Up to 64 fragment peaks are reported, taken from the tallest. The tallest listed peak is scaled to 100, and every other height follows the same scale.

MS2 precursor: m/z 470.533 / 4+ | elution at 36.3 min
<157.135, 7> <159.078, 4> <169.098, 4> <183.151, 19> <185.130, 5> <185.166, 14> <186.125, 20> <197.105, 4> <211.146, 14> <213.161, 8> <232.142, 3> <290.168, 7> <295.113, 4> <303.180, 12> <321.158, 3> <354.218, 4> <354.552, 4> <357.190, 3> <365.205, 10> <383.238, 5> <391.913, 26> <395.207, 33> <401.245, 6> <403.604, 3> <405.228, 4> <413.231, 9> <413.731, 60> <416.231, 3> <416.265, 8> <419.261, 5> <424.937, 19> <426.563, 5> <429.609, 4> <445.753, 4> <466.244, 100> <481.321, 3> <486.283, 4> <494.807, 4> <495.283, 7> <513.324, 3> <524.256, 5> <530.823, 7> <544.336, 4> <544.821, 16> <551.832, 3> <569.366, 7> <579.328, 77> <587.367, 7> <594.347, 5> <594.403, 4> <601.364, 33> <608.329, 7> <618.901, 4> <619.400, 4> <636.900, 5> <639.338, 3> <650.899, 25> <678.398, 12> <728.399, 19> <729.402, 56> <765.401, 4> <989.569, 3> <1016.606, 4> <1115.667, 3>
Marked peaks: y(3) (395.207), y(4) (466.244), y(5) (579.328), y(5)^2 (290.168), y(6) (678.398), b(2) (186.125), b(5) (608.329), b(8)^2 (445.753), b(9) (989.569), b(9)^2 (495.283), b(10)^2 (544.821), b(11)^2 (601.364), b(11)^3 (401.245), b(12)^2 (650.899), y(2)-NH3 (321.158), b(2)-NH3 (169.098), b(4)-CH4SO (416.231), b(9)-H2O^2 (486.283), int LA-CO (157.135), int LA (185.130), int VL-CO (185.166), int VL (213.161), int FM(+15.99) (295.113), int PGKVVL (594.403)
Rank 1: GKFM(+15.99)KPGKVVLVLAGRY, near certain, 99%
Calculated monoisotopic mass: 1878.0913 Da | Backbone bonds with an ion: 9 of 16 | Protein: Large ribosomal subunit protein eL27 (RPL27, P61353) | Neutral mass: 1878.103 Da | Order taken from the database: G1-K2, F3-K5, P6-K8, G15-Y17

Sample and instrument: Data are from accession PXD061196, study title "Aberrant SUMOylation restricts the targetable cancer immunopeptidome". The sample comes from Homo sapiens. Cells lysed in 1% CHAPS; HLA-A/B/C complexes immunopurified with W6/32 antibody, peptides eluted with 1% TFA, C18 desalted; nano-LC-MS/MS data-dependent acquisition on Orbitrap, unspecific Byonic search with netMHCpan binding assignment. Sample details: strain: Karpas-1106P; material: cells (cell line); health: primary mediastinal large B-cell lymphoma; extract: HLA class-I bound peptides (W6/32 immunopurification). The spectra come from peptides that were not subjected to protease digestion. MS instrument: Q Exactive | fragmentation: HCD.